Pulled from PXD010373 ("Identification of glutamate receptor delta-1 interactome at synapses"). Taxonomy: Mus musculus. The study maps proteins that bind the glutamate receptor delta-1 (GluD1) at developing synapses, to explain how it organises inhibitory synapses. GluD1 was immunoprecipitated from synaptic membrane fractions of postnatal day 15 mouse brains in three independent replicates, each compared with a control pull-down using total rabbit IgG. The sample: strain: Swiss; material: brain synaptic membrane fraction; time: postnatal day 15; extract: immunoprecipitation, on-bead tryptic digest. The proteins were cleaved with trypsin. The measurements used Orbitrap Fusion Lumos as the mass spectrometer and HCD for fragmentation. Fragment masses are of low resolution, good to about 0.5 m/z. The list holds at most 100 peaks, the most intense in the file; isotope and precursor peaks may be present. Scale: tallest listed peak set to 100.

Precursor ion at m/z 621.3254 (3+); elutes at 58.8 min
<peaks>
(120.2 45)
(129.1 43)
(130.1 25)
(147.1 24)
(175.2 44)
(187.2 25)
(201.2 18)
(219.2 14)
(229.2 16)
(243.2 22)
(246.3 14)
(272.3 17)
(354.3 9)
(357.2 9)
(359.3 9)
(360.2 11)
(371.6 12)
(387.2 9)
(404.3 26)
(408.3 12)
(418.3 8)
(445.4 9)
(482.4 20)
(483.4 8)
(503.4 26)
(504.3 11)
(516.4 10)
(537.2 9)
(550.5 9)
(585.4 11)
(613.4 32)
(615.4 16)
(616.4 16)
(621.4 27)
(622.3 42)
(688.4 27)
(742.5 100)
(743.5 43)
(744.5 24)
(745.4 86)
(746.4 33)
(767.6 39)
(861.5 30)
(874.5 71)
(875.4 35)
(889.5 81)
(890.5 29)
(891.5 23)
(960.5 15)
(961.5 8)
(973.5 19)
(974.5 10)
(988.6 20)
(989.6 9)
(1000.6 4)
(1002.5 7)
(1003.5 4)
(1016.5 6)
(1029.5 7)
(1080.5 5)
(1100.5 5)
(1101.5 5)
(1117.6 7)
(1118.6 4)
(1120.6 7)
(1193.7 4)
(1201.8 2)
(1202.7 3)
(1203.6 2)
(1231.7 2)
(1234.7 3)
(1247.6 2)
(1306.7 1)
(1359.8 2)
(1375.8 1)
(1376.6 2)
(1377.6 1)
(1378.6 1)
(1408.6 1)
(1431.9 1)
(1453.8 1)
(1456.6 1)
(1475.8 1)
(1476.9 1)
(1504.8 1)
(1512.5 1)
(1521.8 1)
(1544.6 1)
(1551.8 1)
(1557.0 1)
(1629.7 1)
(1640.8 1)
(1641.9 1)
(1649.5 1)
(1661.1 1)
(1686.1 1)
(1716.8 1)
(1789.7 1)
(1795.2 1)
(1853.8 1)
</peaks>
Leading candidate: RVLLMEFVEGGQVNDR
Conf.: almost certain
Modifications: none | Theoretical neutral mass: 1860.9516 Da | Precursor mass error: +1.5 ppm | Explained intensity: 64% | Cleavages seen: 11 of 15 | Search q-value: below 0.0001 | From protein: AarF domain-containing protein kinase 1 (Adck1, Q9D0L4) | Protein's organism: Mus musculus | Measured neutral mass: 1860.954 Da
Marked peaks: 742.5 b6 | 745.4 y7 | 889.5 b7 | 874.5 y8 | 120.2 Imm-F | 175.2 y1 | 743.5 b6 13C | 129.1 a1 | 875.4 y8 13C | 746.4 y7 13C | 613.4 b5 | 861.5 a7 | 890.5 b7 13C | 688.4 y6 | 404.3 y3 | 503.4 y4 | 988.6 b8 | 482.4 b4 | 973.5 y9 | 272.3 y2-H2O | 615.4 precursor-H2O³⁺ | 585.4 a5 | 504.3 y4 13C | 974.5 y9 13C | 445.4 b7²⁺ | 550.5 b9-H2O²⁺ | 387.2 y3-NH3 | 989.6 b8 13C | 483.4 b4 13C | 1117.6 b9 | 1120.6 y10 | 1118.6 b9 13C | 1231.7 b11 | 1359.8 b12